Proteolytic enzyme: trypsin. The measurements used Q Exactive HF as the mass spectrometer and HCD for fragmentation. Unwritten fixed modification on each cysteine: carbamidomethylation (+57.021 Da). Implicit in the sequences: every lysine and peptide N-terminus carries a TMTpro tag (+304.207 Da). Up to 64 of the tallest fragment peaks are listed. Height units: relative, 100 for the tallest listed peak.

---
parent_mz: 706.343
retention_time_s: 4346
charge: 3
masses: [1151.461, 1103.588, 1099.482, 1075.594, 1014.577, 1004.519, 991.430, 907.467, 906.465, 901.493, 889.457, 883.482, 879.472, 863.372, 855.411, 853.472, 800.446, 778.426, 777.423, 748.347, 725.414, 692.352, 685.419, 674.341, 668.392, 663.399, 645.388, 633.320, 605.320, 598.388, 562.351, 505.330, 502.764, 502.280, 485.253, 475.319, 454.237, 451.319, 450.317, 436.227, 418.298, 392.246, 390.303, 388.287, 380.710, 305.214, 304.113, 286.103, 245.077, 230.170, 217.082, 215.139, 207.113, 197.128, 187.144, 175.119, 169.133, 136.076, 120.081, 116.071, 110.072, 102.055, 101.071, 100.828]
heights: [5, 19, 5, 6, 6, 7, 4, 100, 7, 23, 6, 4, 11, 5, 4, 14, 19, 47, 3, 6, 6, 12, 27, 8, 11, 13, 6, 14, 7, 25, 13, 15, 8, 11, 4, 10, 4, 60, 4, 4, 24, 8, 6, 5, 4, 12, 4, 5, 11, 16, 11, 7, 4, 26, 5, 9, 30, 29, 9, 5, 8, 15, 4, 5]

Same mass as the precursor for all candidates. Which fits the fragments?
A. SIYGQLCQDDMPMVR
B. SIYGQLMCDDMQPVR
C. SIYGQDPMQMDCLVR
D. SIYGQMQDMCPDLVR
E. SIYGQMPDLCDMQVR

The answer is A, SIYGQLCQDDMPMVR.

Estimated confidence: near certain, 99%
Assignments: 136.076 is Y immonium, 505.330 is b2, 633.320 is y5, 853.472 is b5, 305.214 is whole tag, 502.280 is y4, 668.392 is b3, 175.119 is y1, 392.246 is b1, 725.414 is b4, 748.347 is y6, 863.372 is y7, 1151.461 is y9, 991.430 is y8, 485.253 is y4-NH3, 101.071 is Q immonium